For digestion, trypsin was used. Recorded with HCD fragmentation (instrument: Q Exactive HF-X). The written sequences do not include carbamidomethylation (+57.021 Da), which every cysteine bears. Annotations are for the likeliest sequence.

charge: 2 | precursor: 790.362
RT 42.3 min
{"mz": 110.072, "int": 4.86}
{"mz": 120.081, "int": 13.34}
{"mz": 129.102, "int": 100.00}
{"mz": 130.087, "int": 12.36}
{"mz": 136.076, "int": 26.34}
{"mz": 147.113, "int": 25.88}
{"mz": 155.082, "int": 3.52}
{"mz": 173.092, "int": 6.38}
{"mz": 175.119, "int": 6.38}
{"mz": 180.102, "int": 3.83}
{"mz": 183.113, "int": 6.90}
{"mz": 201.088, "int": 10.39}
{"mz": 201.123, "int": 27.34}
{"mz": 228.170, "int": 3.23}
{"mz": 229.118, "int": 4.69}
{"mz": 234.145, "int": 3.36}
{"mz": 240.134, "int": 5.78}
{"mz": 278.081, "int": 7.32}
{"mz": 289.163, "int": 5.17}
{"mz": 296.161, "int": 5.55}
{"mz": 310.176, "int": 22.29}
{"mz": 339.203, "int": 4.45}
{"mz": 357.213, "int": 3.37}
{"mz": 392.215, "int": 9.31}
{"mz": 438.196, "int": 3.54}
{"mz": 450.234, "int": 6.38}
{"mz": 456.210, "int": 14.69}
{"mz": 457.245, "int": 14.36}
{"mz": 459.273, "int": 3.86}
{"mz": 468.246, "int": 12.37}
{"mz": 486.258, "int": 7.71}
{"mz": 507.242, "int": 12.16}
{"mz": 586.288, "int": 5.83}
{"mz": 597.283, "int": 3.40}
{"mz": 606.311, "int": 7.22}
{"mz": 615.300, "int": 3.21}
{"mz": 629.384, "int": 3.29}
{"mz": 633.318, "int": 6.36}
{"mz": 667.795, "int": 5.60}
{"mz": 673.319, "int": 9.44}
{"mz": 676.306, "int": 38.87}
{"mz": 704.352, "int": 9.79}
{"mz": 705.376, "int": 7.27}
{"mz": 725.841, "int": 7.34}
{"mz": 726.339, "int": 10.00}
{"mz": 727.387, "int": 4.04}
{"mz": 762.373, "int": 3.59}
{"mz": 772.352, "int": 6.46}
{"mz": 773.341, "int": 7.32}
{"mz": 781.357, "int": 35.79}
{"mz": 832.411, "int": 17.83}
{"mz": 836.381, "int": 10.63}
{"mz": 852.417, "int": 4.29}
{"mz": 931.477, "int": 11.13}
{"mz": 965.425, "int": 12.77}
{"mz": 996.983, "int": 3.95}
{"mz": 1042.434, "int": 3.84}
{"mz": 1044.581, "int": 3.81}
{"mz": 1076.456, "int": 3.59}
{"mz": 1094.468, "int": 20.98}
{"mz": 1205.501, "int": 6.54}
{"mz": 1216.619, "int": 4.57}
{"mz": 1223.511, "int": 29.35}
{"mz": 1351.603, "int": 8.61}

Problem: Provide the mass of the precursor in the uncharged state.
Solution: Applying (m/z − 1.00728) × 2 yields 1578.709 Da.

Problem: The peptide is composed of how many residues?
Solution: It contains 12 residues.

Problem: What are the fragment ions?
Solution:
y1	147.11
y2	310.18
y3	457.25
y4	586.29
y5	673.32
y6	836.38
y7	965.43
y8	1094.47
y9	1223.51
y10	1351.60
y10^2+	676.31
y11^2+	725.84
b2	229.12
b3	357.21
b4	486.26
b5	615.30
y1-H2O	129.10
y1-NH3	130.09
y8-H2O	1076.46
y9-H2O	1205.50
y10-NH3^2+	667.80
b3-H2O	339.20
b4-H2O	468.25
b5-H2O	597.28
a2	201.12
precursor-H2O^2+	781.36
internal VK	228.17
F immonium	120.08
Y immonium	136.08
y11^2+ iso1	726.34

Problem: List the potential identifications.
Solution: EVKEEEYSEFYK (almost certain, 99%)